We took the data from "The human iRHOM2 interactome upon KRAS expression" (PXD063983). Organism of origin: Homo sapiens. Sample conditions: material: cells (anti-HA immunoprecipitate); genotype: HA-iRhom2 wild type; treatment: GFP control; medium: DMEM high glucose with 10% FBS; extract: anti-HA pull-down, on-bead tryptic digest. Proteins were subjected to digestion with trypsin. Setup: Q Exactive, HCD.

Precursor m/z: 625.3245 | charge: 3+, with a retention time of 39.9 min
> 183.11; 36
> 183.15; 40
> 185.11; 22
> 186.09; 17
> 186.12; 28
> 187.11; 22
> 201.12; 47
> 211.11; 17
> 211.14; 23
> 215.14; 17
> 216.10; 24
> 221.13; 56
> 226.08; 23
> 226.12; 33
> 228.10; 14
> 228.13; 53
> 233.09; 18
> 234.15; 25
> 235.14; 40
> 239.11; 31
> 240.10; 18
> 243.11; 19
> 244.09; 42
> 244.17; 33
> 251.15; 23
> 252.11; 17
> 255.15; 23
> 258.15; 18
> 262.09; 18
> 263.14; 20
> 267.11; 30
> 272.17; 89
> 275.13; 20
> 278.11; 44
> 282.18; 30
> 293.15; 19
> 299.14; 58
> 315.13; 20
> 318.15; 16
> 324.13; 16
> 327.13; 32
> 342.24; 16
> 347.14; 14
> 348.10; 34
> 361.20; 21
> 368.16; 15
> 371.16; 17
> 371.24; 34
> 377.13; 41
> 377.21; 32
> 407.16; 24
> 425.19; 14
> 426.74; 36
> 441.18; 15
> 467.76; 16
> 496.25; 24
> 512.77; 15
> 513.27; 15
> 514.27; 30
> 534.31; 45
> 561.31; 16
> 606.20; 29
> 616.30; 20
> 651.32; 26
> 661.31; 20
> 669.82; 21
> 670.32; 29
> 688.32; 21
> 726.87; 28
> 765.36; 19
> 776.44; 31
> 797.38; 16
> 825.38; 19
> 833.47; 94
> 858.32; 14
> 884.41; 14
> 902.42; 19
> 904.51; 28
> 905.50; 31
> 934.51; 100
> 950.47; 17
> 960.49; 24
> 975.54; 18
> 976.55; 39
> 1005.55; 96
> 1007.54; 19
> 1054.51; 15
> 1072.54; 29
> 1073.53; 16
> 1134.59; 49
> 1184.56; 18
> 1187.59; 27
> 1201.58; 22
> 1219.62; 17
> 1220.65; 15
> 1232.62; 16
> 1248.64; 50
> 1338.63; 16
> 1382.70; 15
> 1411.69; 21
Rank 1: ISVYYNEATGGK(+57.02)YVPR (0.75)
Precursor neutral mass: 1872.952 Da
Peak identities:
m/z 183.11: b2-H2O+
m/z 186.12: y3++
m/z 201.12: b2+
m/z 216.10: internal TGG
m/z 255.15: y2-NH3+
m/z 272.17: y2+
m/z 282.18: b3-H2O+
m/z 315.13: internal NEA
m/z 371.24: y3+
m/z 407.16: internal YNE
m/z 441.18: internal YYN
m/z 467.76: y8++
m/z 534.31: y4+
m/z 616.30: y11-NH3++
m/z 776.44: y6+
m/z 833.47: y7+
m/z 934.51: y8+
m/z 1005.55: y9+
m/z 1134.59: y10+
m/z 1248.64: y11+
m/z 1411.69: y12+